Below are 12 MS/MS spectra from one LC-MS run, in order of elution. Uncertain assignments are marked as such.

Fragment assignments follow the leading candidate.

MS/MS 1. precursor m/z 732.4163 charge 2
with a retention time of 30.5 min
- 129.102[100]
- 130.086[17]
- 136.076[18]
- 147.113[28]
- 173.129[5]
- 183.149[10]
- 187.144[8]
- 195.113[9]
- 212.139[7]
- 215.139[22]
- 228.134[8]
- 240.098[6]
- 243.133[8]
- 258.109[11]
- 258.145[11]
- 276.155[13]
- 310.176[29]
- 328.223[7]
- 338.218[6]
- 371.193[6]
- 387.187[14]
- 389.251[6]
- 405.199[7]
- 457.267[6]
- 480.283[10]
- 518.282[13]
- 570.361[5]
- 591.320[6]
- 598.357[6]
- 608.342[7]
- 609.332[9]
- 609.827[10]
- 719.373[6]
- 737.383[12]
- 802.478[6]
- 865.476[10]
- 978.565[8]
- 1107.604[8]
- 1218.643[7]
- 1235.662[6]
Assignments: y1 +K = 147.113; y2 +Y = 310.176; y4 +GL = 480.283; y5 +Q = 608.342; y6 +E = 737.383; y7 +K = 865.476; y8 +L = 978.565; y9 +E = 1107.604; y10 +Q = 1235.662; b5 = 598.357; y1-H2O = 129.102; y1-NH3 = 130.086; y5-NH3 = 591.320; y6-H2O = 719.373; y10-NH3 = 1218.643; y10-H2O 2+ = 609.332; y10-NH3 2+ = 609.827; b3-H2O = 338.218; a5 = 570.361; int. EL-CO = 215.139; int. VQ = 228.134; int. QE-H2O = 240.098; int. EL = 243.133; int. QE = 258.109; int. KE = 258.145; int. QEL = 371.193; Y immonium = 136.076
Likeliest peptide: KVQELKEQGLYK selected as M+1 - 99%
Modified residues: none
Cleavages seen: 9 of 11

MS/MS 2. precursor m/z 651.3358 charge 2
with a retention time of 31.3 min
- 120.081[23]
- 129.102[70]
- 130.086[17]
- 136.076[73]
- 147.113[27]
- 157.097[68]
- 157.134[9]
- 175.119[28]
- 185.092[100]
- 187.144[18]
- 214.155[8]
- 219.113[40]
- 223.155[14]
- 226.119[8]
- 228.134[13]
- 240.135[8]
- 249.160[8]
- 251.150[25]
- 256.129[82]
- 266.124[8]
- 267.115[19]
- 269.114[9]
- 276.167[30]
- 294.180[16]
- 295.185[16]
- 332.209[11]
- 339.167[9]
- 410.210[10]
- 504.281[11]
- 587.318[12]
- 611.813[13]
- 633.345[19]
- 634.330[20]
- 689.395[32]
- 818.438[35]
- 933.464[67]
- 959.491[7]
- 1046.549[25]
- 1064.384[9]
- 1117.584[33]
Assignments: y1 +R = 175.119; y2 +T = 276.167; y4 +VE = 504.281; y6 +GK = 689.395; y7 +E = 818.438; y8 +D = 933.464; y9 +I = 1046.549; y10 +A = 1117.584; b2 +[Delta:H(2)C(2)]-SA = 185.092; b3 +A = 256.129; a2 = 157.097; a3 = 228.134
Likeliest peptide: [Delta:H(2)C(2)]-SAAIDEGKVETR - 70%

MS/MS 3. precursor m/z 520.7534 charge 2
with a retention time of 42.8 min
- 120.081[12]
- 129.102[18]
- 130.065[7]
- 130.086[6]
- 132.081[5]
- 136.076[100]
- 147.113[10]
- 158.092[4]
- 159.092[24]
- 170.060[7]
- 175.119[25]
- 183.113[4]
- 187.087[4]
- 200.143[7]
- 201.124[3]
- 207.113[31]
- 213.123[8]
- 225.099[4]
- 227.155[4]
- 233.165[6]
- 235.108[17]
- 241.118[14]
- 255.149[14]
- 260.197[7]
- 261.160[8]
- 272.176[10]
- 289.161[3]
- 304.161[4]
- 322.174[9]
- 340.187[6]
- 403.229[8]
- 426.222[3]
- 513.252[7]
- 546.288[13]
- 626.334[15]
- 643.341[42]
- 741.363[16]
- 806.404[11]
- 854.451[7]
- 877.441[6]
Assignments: y1 +R = 175.119; y2 +E = 304.161; y3 +V = 403.229; y4 +E[Methyl] = 546.288; y5 +P = 643.341; y5 2+ = 322.174; y6 +Y = 806.404; y7 +A = 877.441; b2 +YA = 235.108; y1-NH3 = 158.092; a2 = 207.113; int. PE[Methyl]-CO = 213.123; int. PE[Methyl] = 241.118; int. PE[Methyl]V = 340.187; Y immonium = 136.076
Likeliest peptide: YAYPE[Methyl]VER - 90%
Modified residues: methylation on E5
Cleavages seen: 7 of 7

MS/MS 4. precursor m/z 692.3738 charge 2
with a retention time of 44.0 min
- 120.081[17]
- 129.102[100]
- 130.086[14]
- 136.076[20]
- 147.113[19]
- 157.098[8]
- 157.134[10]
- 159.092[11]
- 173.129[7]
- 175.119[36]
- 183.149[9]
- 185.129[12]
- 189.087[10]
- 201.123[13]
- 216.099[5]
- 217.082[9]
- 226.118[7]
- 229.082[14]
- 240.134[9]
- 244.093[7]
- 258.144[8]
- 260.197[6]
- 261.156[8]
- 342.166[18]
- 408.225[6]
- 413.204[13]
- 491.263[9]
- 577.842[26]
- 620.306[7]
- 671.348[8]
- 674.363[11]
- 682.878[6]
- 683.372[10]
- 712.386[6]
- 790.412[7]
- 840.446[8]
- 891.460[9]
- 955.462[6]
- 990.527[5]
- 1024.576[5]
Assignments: y1 +K = 147.113; y2 +N = 261.156; y3 +F = 408.225; y8 = 955.462; y1-H2O = 129.102; y1-NH3 = 130.086; y4-CH4SO = 491.263; y5-CH4SO = 620.306; y7-CH4SO = 790.412; y8-CH4SO = 891.460; y9-CH4SO = 990.527; precursor-H2O 2+ = 682.878; F immonium = 120.081
Likeliest peptide: KTVVTGIEM[Oxidation]FNK selected as M+1 - 80%

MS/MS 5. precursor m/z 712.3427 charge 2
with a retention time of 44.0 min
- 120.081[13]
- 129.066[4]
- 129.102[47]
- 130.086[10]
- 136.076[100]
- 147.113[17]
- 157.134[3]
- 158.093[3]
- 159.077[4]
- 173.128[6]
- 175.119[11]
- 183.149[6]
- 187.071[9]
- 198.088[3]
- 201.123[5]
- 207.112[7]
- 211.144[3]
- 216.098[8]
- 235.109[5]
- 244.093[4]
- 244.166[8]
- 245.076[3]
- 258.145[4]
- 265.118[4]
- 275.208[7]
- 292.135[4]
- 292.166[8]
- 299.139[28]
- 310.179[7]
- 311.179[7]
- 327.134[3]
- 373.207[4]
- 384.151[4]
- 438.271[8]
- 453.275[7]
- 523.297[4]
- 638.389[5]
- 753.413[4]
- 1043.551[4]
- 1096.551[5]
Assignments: y1 +K = 147.113; y2 +K = 275.208; y3 +Y = 438.271; y5 +SI = 638.389; y6 +D = 753.413; y9 +EDV = 1096.551; b2 +YY = 327.134; y1-H2O = 129.102; y1-NH3 = 130.086; a2 = 299.139; int. SI-CO = 173.128; int. SI = 201.123; int. ED = 245.076; int. YK = 292.166; Y immonium = 136.076
Likeliest peptide: YYEDVDSIYKK selected as M+1 - 99%
Modified residues: none
Cleavages seen: 6 of 10

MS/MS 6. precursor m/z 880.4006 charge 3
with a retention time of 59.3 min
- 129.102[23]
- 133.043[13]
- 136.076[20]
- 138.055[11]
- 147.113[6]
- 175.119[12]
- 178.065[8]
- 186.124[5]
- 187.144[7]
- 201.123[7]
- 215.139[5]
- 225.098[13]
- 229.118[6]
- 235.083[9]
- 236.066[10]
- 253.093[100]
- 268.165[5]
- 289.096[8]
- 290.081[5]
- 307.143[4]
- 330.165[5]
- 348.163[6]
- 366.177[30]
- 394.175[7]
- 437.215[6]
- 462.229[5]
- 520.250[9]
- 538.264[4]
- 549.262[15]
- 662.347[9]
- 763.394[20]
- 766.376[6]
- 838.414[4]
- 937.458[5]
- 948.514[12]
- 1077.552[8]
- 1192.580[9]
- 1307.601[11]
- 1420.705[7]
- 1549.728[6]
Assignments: y1 +R = 175.119; y4 +GTE = 462.229; y5 +S = 549.262; y6 +I = 662.347; y7 +T = 763.394; y9 +GK = 948.514; y10 +E = 1077.552; y11 +D = 1192.580; y12 +D = 1307.601; y13 +L = 1420.705; y14 +E = 1549.728; b2 +DH = 253.093; b3 +I = 366.177; b4 +A = 437.215; b5 +T = 538.264; b7 +ID = 766.376; b2-H2O = 235.083; b3-H2O = 348.163; b5-H2O = 520.250; a2 = 225.098; int. GK = 186.124; int. TI-CO = 187.144; int. IS = 201.123; int. TI = 215.139; int. ID = 229.118; int. C[Carbamidomethyl]E = 290.081; int. TID = 330.165; C(cam) immonium = 133.043; Y immonium = 136.076
Likeliest peptide: DHIATIDYC[Carbamidomethyl]ELDDEGKTISGTER selected as M+1 - 99%
Modified residues: carbamidomethylation on C9
Cleavages seen: 16 of 22

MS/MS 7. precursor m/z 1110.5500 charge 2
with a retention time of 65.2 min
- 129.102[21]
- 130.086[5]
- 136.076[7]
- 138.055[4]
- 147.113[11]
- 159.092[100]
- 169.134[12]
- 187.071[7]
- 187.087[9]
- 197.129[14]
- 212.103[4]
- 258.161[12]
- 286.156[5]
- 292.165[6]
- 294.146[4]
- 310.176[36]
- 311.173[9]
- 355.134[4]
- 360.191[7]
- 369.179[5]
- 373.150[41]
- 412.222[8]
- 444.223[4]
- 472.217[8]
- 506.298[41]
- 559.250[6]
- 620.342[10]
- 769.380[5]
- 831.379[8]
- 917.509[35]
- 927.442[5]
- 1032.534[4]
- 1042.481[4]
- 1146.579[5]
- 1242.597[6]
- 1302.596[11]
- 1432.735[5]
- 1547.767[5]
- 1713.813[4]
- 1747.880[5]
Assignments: y1 +K = 147.113; y2 +Y = 310.176; y4 +PV = 506.298; y5 +N = 620.342; y8 +PSL = 917.509; y9 +D = 1032.534; y10 +N = 1146.579; y13 +SAK = 1432.735; y14 +D = 1547.767; y16 +SL = 1747.880; b2 +GE = 187.071; b3 +W = 373.150; b4 +V = 472.217; b5 +S = 559.250; b12 = 1302.596; b16 = 1713.813; y1-H2O = 129.102; y1-NH3 = 130.086; y2-H2O = 292.165; a4 = 444.223; int. PV-CO = 169.134; int. PV = 197.129; int. NP = 212.103; int. WV-CO = 258.161; int. WV = 286.156; int. NPV = 311.173; int. PVY = 360.191; Y immonium = 136.076; W immonium = 159.092
Likeliest peptide: GEWVSLDSAKNDPSLNPVYK selected as M+1 - 99%
Modified residues: none
Cleavages seen: 13 of 19

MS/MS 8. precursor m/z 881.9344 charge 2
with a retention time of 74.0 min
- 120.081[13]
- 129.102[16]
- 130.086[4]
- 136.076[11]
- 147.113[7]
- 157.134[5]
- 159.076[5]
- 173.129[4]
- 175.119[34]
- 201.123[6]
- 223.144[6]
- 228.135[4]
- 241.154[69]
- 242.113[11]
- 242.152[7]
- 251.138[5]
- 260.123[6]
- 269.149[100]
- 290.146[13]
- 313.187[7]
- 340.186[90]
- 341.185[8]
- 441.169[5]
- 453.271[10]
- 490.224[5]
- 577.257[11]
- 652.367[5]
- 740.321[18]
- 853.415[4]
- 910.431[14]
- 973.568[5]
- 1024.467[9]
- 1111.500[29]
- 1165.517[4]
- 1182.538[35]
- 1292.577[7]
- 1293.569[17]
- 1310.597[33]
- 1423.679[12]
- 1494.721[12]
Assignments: y1 +R = 175.119; y2 +D = 290.146; y4 +AE = 490.224; y5 +S = 577.257; y6 +Y = 740.321; y8 +GI = 910.431; y9 +N = 1024.467; y10 +S = 1111.500; y11 +A = 1182.538; y12 +Q = 1310.597; y13 +I = 1423.679; y14 +A = 1494.721; b2 +[Delta:H(2)C(2)]-EL = 269.149; b3 +A = 340.186; b4 +I = 453.271; b6 +QA = 652.367; y11-NH3 = 1165.517; y12-H2O = 1292.577; y12-NH3 = 1293.569; b2-H2O = 251.138; a2 = 241.154; int. AS = 159.076; int. IQ = 242.152; int. AIQ = 313.187; Y immonium = 136.076
Likeliest peptide: [Delta:H(2)C(2)]-ELAIQASNGIYSAEDR - 90%
Modified residues: an acetaldehyde adduct on the N-terminus
Cleavages seen: 12 of 15

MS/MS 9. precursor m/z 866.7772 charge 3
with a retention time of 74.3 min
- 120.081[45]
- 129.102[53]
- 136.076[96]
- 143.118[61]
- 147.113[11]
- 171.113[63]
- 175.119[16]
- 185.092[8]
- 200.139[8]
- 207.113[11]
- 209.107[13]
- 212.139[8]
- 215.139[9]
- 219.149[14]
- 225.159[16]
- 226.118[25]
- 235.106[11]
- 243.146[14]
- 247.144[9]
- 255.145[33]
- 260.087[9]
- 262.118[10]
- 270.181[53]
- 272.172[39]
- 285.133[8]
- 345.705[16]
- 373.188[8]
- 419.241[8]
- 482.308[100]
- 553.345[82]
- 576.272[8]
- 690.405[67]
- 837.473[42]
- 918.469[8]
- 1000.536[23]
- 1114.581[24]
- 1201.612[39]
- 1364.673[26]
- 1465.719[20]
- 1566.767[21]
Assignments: y1 +R = 175.119; y2 +P = 272.172; y4 +PI = 482.308; y5 +A = 553.345; y6 +H = 690.405; y6 2+ = 345.705; y7 +F = 837.473; y7 2+ = 419.241; y8 +Y = 1000.536; y9 +N = 1114.581; y10 +S = 1201.612; y11 +Y = 1364.673; y12 +T = 1465.719; y13 +T = 1566.767; b2 +GI = 171.113; b3 +V = 270.181; b9 = 918.469; y2-NH3 = 255.145; a2 = 143.118; int. IT = 215.139; int. VF-CO = 219.149; int. NK = 243.146; int. VF = 247.144; int. DGS = 260.087; int. FN = 262.118; int. FH = 285.133; F immonium = 120.081; Y immonium = 136.076
Likeliest peptide: GIVFNKDGSITTYSNYFHAPIPR selected as M+1 - 99%
Modified residues: none
Cleavages seen: 15 of 22

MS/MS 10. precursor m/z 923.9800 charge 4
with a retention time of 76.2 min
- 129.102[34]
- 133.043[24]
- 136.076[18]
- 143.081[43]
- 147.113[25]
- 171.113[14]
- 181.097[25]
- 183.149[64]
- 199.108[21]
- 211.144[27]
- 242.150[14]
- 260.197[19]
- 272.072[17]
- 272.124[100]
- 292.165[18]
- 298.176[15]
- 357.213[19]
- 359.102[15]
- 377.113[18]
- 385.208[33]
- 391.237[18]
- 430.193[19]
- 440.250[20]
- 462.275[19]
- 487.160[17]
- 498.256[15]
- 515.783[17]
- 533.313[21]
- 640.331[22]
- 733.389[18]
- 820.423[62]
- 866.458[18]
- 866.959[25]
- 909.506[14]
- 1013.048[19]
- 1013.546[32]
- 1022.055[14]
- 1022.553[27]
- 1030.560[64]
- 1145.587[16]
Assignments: y1 +K = 147.113; y2 +I = 260.197; y3 +M = 391.237; y4 +A = 462.275; y5 +A = 533.313; y7 +AE = 733.389; y8 +S = 820.423; y10 +PI = 1030.560; y10 2+ = 515.783; y11 +D = 1145.587; b2 +AA = 143.081; b3 +E = 272.124; b4 +I = 385.208; b15 2+ = 866.458; b18 2+ +IPT = 1022.055; y1-H2O = 129.102; b18-H2O 2+ = 1013.048; a4 = 357.213; int. PT-CO = 171.113; int. PT-H2O = 181.097; int. PI-CO = 183.149; int. PT = 199.108; int. PI = 211.144; int. IQ = 242.150; int. YK = 292.165; int. PIS = 298.176; int. C[Carbamidomethyl]TD-H2O = 359.102; int. C[Carbamidomethyl]TD = 377.113; int. PTIQ = 440.250; int. PISAE = 498.256; C(cam) immonium = 133.043; Y immonium = 136.076; b15 2+ M+1 = 866.959; b18-H2O 2+ M+1 = 1013.546; b18 2+ M+1 = 1022.553
Likeliest peptide: AAEIYKDM[Oxidation]ISQVRPIIPTIQC[Carbamidomethyl]TDPISAEAAMIK selected as M+3 - 85%
Modified residues: oxidation on M8 and carbamidomethylation on C21
Cleavages seen: 14 of 32

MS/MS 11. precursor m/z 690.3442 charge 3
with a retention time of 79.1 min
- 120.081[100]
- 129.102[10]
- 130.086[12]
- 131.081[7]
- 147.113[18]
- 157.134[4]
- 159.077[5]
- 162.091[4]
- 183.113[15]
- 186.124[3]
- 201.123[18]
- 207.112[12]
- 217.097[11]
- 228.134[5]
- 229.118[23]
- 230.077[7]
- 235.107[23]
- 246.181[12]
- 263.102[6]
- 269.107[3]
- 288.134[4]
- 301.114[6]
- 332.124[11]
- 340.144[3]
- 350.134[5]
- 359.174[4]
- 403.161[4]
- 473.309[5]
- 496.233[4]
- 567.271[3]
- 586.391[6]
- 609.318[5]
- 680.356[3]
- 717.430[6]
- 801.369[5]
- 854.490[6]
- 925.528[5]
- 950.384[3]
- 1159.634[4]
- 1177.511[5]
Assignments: y1 +K = 147.113; y2 +V = 246.181; y4 +NI = 473.309; y5 +L = 586.391; y6 +M = 717.430; y7 +H = 854.490; y8 +A = 925.528; y10 +SF = 1159.634; b2 +LD = 229.118; y1-H2O = 129.102; y1-NH3 = 130.086; a2 = 201.123; int. SA-CO = 131.081; int. SA = 159.077; int. FS-CO = 207.112; int. FS-H2O = 217.097; int. LN = 228.134; int. GGD = 230.077; int. FS = 235.107; int. DF = 263.102; int. HM = 269.107; int. AGGD = 301.114; int. DFS-H2O = 332.124; int. AHM = 340.144; int. DFS = 350.134; int. MLN = 359.174; int. HMLN = 496.233; F immonium = 120.081
Likeliest peptide: LDFSAGGDFSFAHMLNIVK - 99%
Modified residues: none
Cleavages seen: 9 of 18

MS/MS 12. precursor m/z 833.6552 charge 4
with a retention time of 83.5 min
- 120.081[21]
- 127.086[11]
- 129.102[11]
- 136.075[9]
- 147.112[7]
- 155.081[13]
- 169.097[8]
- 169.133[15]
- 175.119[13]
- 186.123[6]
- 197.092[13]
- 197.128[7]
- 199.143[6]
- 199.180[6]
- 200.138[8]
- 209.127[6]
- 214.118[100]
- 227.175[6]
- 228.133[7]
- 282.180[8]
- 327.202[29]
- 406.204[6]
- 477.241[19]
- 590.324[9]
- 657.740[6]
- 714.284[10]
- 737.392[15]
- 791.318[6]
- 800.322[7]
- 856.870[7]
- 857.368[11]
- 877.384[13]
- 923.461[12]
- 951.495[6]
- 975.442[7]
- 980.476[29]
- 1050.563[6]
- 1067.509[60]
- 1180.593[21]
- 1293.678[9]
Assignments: y1 +R = 175.119; y4 +SGS = 406.204; y5 +A = 477.241; y6 +I = 590.324; y7 +F = 737.392; y9 +GE = 923.461; y10 +G = 980.476; y11 +S = 1067.509; y12 +I = 1180.593; y13 +L = 1293.678; b2 +VN = 214.118; b3 +I = 327.202; b2-NH3 = 197.092; a2 = 186.123; int. GP-CO = 127.086; int. GP = 155.081; int. PV-CO = 169.133; int. PV = 197.128; int. IL-CO = 199.180; int. NI-CO = 200.138; int. IL = 227.175; int. NI = 228.133; F immonium = 120.081; Y immonium = 136.075
Likeliest peptide: VNILGPVSDGDAALDYDLTALISGGEFIASGSR with a calcium ion in place of two protons (+37.947 Da) (unlocalised) - 40%

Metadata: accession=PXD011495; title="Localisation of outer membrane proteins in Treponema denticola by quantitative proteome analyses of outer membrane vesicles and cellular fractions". The sample was sourced from Treponema denticola ATCC 35405. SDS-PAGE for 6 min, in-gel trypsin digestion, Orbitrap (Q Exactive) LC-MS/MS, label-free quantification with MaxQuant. Sample conditions: strain: ATCC 35405. Proteins were digested with trypsin. Instrument: Q Exactive.